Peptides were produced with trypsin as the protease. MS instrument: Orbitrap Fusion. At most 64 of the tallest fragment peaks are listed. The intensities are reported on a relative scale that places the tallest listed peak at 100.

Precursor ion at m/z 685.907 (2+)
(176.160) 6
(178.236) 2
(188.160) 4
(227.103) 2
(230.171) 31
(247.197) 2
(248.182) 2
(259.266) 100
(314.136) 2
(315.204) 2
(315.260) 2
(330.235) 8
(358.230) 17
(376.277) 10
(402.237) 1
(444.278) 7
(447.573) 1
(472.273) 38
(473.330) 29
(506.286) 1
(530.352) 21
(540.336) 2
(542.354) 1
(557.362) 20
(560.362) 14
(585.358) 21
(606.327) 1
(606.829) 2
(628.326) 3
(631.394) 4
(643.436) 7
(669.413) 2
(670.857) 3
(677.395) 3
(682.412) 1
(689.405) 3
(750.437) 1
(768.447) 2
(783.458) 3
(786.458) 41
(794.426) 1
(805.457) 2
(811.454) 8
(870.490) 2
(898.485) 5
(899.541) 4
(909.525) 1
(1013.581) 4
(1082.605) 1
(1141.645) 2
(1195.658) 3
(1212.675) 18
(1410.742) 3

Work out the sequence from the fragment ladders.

Charge 2+ and m/z 685.907 put the neutral mass of the precursor at 1369.799 Da.

From the C-terminus, the y series, with water plus one proton (19.018) as its origin:
y1 376.277: +357.259 = K(+229.16)
y2 473.330: +97.053 = P
y3 560.362: +87.032 = S
y4 689.405: +129.043 = E
y5 786.458: +97.053 = P
y6 899.541: +113.083 = L/I
y7 1013.581: +114.040 = N
Interval from the last y ion to the full peptide (MH+): 357.23 = Q with the terminal +229.16

We read the b series from the N-terminus, starting from a proton (1.007):
b1 358.230: +357.223 = Q with the terminal +229.16
b2 472.273: +114.043 = N
b3 585.358: +113.085 = L/I
b4 682.412: +97.054 = P
b5 811.454: +129.042 = E
b6 898.485: +87.031 = S
Remaining mass between the last b ion and MH+ - H2O: 454.31 = tentatively K(+229.16) + P, order unknown

Result: [TMT6plex]-QNLPESPK[TMT6plex], 1369.797 Da (calculated). These steps cannot tell L from I.

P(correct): 99%
Assignments:
int(PE): 227.10
intact tag: 230.17
int(PES): 314.14
a1: 330.24
b1: 358.23
y1: 376.28
a2: 444.28
b2: 472.27
y2: 473.33
y3-H2O: 542.35
a3: 557.36
y3: 560.36
b3: 585.36
prec-NH3++: 677.40
b4: 682.41
y4: 689.41
y5-H2O: 768.45
a5: 783.46
y5: 786.46
b5-NH3: 794.43
b5: 811.45
a6: 870.49
b6: 898.49
y6: 899.54
y7: 1013.58